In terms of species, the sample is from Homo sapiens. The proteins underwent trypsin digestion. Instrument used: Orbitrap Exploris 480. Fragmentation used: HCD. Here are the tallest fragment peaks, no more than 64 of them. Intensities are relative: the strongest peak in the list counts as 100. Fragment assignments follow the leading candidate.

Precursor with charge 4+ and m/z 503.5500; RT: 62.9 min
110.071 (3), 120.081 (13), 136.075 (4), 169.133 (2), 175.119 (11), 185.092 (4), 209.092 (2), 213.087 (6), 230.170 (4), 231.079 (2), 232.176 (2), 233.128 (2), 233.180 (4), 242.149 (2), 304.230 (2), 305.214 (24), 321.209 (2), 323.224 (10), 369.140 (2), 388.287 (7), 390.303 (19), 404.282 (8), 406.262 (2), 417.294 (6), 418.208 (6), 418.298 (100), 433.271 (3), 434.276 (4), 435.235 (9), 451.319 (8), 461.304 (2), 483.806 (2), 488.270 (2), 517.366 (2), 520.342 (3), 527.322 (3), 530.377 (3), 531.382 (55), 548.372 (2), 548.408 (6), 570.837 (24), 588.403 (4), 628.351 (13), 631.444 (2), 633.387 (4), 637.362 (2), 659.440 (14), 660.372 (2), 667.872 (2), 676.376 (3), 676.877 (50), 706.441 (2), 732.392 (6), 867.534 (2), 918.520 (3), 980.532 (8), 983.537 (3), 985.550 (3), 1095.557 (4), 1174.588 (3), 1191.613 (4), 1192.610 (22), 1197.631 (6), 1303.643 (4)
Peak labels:
136.075 → imm. Y
175.119 → y1
185.092 → internal-PD-CO
213.087 → internal-PD
242.149 → internal-IQ
305.214 → cleaved tag
390.303 → a1
418.208 → y3-NH3
418.298 → b1
434.276 → y4²⁺
435.235 → y3
483.806 → y5²⁺
527.322 → y6²⁺
531.382 → b2
570.837 → y7²⁺
628.351 → y8²⁺
631.444 → a3
659.440 → b3
667.872 → y9-H2O²⁺
676.877 → y9²⁺
706.441 → internal-SSVK[TMTpro]
732.392 → y10-NH3²⁺
867.534 → y4
918.520 → internal-PDSSVK[TMTpro]
Leading candidate: [TMTpro]-LIQPDSSVK[TMTpro]PYR, 99%
Elemental formula: C79[13C]14H153N19[15N]4O25
Monoisotopic mass: 2010.1759 Da
Error: -2.5 ppm
Backbone bonds with an ion: 10 of 11
From protein: Fibrinogen beta chain (FGB, P02675)
Location: 256-267
Termini: one end was not made by the enzyme
Order not shown by the fragments: P10-Y11